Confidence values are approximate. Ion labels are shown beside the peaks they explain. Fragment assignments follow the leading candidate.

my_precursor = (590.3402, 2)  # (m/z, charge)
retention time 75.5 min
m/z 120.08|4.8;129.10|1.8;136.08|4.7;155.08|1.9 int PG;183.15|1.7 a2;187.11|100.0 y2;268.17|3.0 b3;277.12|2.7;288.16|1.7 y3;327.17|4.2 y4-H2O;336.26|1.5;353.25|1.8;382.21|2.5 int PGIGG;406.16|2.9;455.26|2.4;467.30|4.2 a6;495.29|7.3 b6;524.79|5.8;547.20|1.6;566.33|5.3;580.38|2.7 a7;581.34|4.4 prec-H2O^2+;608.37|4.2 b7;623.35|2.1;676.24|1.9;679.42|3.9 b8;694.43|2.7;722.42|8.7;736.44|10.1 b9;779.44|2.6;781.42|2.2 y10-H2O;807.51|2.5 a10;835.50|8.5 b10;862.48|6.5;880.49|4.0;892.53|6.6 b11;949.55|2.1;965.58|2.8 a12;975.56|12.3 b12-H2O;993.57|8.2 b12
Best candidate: IPGIGGIAGVGTPA
Est. probability: 0.99
Lower-ranked matches: none
Modified residues: none
Elemental formula: C53H90N14O16
Theoretical neutral mass: 1178.6659 Da
Mass error: -0.1 ppm
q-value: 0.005
From protein: Elastin (ELN, P15502)
Location: 289-302
Organism: Homo sapiens
Observed mass: 1178.666 Da

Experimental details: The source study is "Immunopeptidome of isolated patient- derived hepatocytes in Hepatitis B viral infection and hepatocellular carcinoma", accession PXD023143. The material is from Homo sapiens. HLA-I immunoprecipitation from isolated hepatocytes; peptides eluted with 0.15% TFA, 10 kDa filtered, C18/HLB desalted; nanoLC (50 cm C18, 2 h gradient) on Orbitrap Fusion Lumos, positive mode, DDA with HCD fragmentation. The analysis was done without digesting the sample with a protease. For these measurements the instrument was Orbitrap Fusion Lumos and fragmentation was done by HCD.